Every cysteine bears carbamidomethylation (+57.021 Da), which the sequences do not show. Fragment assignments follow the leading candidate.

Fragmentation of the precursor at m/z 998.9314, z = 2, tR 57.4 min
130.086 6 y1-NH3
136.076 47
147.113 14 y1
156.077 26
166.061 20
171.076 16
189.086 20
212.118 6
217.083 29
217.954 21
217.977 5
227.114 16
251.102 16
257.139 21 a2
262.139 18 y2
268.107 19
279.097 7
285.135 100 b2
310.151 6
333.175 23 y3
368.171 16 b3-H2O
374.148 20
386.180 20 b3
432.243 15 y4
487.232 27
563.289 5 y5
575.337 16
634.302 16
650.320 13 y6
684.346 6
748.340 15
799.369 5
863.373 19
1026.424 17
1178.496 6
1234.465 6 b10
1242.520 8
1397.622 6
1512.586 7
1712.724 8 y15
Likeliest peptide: FHTVDEECSELSMVADK - very high, 99%
Mods: only the fixed ones; Monoisotopic mass: 1995.8554 Da; Share of listed intensity explained: 39%; Bonds covered: 9 of 16; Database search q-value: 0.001; Protein match: Major urinary protein 14 (Mup14, B8JI96); Species: Mus musculus; Measured neutral mass: 1995.848 Da; Order not fixed by the main ion series: F1-H2, V4-E10

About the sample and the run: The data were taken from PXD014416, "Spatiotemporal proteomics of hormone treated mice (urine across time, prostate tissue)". Taxonomy: Mus musculus. Sample details: material: urine; treatment: untreated (before hormone pellet); time: 0 weeks. The protease used was trypsin. Recorded with HCD fragmentation (instrument: Q Exactive).